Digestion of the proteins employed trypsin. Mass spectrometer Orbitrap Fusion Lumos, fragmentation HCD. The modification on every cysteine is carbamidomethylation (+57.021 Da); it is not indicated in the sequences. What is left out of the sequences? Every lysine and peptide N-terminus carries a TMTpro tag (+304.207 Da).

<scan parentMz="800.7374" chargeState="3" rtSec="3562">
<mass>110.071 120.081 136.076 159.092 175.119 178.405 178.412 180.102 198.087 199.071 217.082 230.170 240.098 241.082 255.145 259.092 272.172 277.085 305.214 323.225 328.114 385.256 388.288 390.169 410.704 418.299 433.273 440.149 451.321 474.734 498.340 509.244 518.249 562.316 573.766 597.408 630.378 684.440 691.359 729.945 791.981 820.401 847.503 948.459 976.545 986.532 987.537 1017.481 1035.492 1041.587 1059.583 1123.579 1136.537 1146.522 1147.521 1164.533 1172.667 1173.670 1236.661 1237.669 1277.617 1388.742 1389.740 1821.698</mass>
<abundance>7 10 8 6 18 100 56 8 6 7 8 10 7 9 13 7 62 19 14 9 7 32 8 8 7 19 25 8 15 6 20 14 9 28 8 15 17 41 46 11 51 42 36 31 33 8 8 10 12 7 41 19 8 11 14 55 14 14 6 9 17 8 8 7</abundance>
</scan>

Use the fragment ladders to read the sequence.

Charge 3+ and m/z 800.7374 put the neutral mass of the precursor at 2399.190 Da.

y series, read from the C-terminus, beginning at water plus a proton (19.018):
y1 175.119: +156.101 = R
y2 272.172: +97.053 = P
y3 385.256: +113.084 = L/I
y4 498.340: +113.084 = L/I
y5 597.408: +99.068 = V
y6 684.440: +87.032 = S
y7 847.503: +163.063 = Y
y8 976.545: +129.042 = E
y9 1123.579: +147.034 = M(+15.99)
y10 1236.661: +113.082 = L/I
How far from the last y ion to MH+? 1163.54 = a stretch of undetermined residues

The b-ion series, read from the N-terminus, with a start of 1.007 (one proton):
b1 433.273: +432.266 = Q with the terminal +304.21
b2 562.316: +129.043 = E
b3 691.359: +129.043 = E
b4 820.401: +129.042 = E
b5 948.459: +128.058 = Q
b6 1035.492: +87.033 = S
b7 1164.533: +129.041 = E
b8 1277.617: +113.084 = L/I

The peptide QEEEQSEIM(+15.99)EYSVLLPR is the match, with a theoretical mass of 2399.185 Da. Telling L from I takes more than these masses.

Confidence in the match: near certain, 99%
Peak assignments: y1 = 175.119, y2 = 272.172, y3 = 385.256, y4 = 498.340, y5 = 597.408, y6 = 684.440, y7 = 847.503, y8 = 976.545, y9 = 1123.579, y10 = 1236.661, b1 = 433.273, b2 = 562.316, b3 = 691.359, b4 = 820.401, b5 = 948.459, b6 = 1035.492, b7 = 1164.533, b8 = 1277.617, y2-NH3 = 255.145, y9-CH4SO = 1059.583, y10-CH4SO = 1172.667, y12-CH4SO = 1388.742, b6-H2O = 1017.481, b7-H2O = 1146.522, a7 = 1136.537, int SE-H2O = 199.071, int SE = 217.082, int EE-H2O = 241.082, int EE = 259.092, int M(+15.99)E = 277.085, int EIM(+15.99) = 390.169, int M(+15.99)EY = 440.149, immonium Y = 136.076, intact tag = 305.214, b7-H2O isotope = 1147.521, y10-CH4SO isotope = 1173.670, y10 isotope = 1237.669, y12-CH4SO isotope = 1389.740